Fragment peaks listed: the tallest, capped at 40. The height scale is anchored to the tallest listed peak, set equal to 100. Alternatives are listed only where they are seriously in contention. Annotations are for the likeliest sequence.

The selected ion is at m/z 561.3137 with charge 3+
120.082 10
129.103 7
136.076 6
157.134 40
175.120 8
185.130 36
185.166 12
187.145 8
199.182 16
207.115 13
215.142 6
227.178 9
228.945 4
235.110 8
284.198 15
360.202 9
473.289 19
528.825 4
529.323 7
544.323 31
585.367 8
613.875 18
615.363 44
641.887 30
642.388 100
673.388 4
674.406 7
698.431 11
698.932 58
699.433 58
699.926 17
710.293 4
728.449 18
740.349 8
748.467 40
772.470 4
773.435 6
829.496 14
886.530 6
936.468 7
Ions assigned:
ion	m/z
y1	175.120
a2	199.182
b2	227.178
y3	360.202
y4	473.289
y5	544.323
y6	615.363
y7	728.449
b7	740.349
y8	829.496
b9-H2O	936.468
Leading candidate: LLADDPDITLAAINAR (secure, 99%)
Chemical formula: C73H124N20O25 | Calculated monoisotopic mass: 1680.9046 Da | Matched intensity: 25% | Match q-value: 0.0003 | Source protein: Glyceraldehyde-3-phosphate dehydrogenase (gap, A0A4P6HKA0) | Location: 20-35 | Order taken from the database: A3-D7, N14-A15

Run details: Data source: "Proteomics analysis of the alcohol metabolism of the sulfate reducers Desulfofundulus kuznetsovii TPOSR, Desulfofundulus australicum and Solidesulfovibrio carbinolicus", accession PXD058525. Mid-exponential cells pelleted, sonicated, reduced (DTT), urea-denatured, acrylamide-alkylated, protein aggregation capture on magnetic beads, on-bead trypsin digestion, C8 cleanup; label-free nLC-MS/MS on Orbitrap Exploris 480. Sample details: material: cells; genotype: wild type; treatment: electron donor: methanol; dose: 20 mM; medium: sulfate basal medium with cobalt and vitamin B12; time: mid-exponential phase. Digested with trypsin. Instrument = Orbitrap Exploris 480; fragmentation = HCD.